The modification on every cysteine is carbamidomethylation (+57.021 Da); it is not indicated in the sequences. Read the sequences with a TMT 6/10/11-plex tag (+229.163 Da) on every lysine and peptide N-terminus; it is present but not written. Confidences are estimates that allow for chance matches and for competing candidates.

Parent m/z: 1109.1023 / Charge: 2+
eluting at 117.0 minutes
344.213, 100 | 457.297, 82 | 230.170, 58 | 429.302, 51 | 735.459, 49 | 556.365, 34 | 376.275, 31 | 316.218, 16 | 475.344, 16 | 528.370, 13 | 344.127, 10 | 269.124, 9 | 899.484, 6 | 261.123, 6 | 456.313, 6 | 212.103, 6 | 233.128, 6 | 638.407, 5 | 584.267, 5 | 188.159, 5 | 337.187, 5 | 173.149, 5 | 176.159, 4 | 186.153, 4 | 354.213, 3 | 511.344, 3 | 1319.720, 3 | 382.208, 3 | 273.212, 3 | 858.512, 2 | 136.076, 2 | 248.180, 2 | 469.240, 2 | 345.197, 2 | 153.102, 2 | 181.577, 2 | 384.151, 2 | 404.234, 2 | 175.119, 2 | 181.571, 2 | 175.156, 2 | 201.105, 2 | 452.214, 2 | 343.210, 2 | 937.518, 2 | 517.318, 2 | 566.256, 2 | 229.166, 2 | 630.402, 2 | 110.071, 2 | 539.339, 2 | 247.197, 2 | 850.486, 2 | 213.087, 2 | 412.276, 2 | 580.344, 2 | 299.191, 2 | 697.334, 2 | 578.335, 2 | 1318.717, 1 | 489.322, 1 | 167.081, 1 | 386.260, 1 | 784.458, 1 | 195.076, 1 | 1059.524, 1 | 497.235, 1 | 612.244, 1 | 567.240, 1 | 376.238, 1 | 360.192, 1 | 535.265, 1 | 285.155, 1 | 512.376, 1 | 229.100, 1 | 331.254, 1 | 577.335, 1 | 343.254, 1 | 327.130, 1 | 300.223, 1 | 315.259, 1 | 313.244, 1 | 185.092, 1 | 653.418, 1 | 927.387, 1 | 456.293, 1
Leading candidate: NLVPMDPNGLSDPYVK
Chance of being right: 0.99
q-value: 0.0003
Protein: Protein kinase C beta type (Prkcb, P68404)
Location: 182-197
Taxon: Mus musculus
Observed mass: 2216.190 Da
Assigned peaks:
- y1, 376.275
- y2, 475.344
- y3, 638.407
- y4, 735.459
- y5, 850.486
- y6, 937.518
- y10, 1318.717
- b1, 344.213
- b2, 457.297
- b3, 556.365
- b4, 653.418
- b5, 784.458
- b6, 899.484
- b3-17, 539.339
- a1, 316.218
- a2, 429.302
- a3, 528.370
- int DP-28, 185.092
- int PM-28, 201.105
- int PN, 212.103
- int DP, 213.087
- int PM, 229.100
- int PY-28, 233.128
- int PY, 261.123
- int PNG, 269.124
- int NGL, 285.155
- int DPN, 327.130
- int PMD, 344.127
- int PYV, 360.192
- int PNGL, 382.208
- int DPNG, 384.151
- int PNGLS, 469.240
- int PNGLSD, 584.267
- int PMDPNG, 612.244
- imm. Y, 136.076
- cleaved tag, 230.170

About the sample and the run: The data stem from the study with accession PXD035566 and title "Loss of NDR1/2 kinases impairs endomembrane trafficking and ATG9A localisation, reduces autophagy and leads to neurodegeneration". Taxon: Mus musculus. Sample details: strain: C57BL/6J background; material: hippocampus; time: postnatal day 20; extract: total proteome (phospho-enrichment flow-through), high-pH reversed-phase fraction; tmt mix: 5 control and 5 Ndr1/2 double knockout hippocampi; fraction: high-pH fraction 4. The digesting enzyme was trypsin. Data were collected with HCD fragmentation on Orbitrap Eclipse.